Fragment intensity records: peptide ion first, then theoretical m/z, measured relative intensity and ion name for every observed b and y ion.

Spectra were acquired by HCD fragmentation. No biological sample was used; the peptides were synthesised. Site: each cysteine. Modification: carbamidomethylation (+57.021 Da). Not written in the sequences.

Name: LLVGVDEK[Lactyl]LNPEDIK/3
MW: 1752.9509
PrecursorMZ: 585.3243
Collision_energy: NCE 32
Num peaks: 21
147.11 33 y1
227.18 100 b2
260.20 21 y2
301.16 17 y5++
326.24 6 b3
358.18 17 y6++
375.22 18 y3
383.27 6 b4
482.33 6 b5
504.27 20 y4
579.31 1 y9++
597.36 1 b6
601.32 87 y5
715.36 51 y6
726.40 9 b7
828.45 30 y7
926.52 23 b8
1028.56 12 y8
1157.60 3 y9
1272.63 5 y10
1428.72 3 y12

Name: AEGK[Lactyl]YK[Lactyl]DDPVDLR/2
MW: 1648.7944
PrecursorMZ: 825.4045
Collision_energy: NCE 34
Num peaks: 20
175.12 15 y1
201.09 15 b2
258.11 13 b3
288.20 72 y2
403.23 10 y3
458.22 14 b4
502.30 2 y4
515.26 1 y8++
596.80 3 y9++
599.35 100 y5
621.29 3 b5
696.85 1 y10++
714.38 25 y6
829.41 33 y7
936.43 1 b7
1029.52 46 y8
1051.46 1 b8
1192.58 64 y9
1392.70 2 y10
1449.72 9 y11

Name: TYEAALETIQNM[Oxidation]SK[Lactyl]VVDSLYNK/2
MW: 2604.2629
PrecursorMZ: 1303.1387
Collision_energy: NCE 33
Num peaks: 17
147.11 42 y1
261.16 91 y2
265.12 81 b2
394.16 71 b3
424.22 91 y3
465.20 49 b4
536.24 81 b5
537.30 26 y4
624.34 91 y5
649.32 60 b6
739.36 100 y6
778.36 22 b7
838.43 73 y7
937.50 81 y8
1224.65 33 y10
1485.73 41 y12
1613.78 29 y13

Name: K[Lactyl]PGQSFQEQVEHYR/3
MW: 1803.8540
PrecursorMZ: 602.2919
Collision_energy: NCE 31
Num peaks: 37
175.12 42 y1
238.12 20 y3++
285.65 1 b5++
298.18 35 b2
302.65 14 y4++
338.18 33 y2
352.18 16 y5++
355.20 12 b3
359.18 11 b6++
416.21 2 y6++
423.21 14 b7++
475.24 70 y3
480.73 7 y7++
483.26 25 b4
487.73 12 b8++
544.76 15 y8++
551.76 4 b9++
570.29 48 b5
604.28 93 y4
618.29 17 y9++
661.81 7 y10++
665.82 1 b11++
703.35 76 y5
717.36 50 b6
725.84 6 y11++
754.35 36 y12++
802.88 100 y13++
815.88 1 b13++
831.41 39 y6
845.42 30 b7
960.45 31 y7
974.46 17 b8
1088.51 21 y8
1102.52 3 b9
1235.58 9 y9
1322.61 6 y10
1330.63 1 b11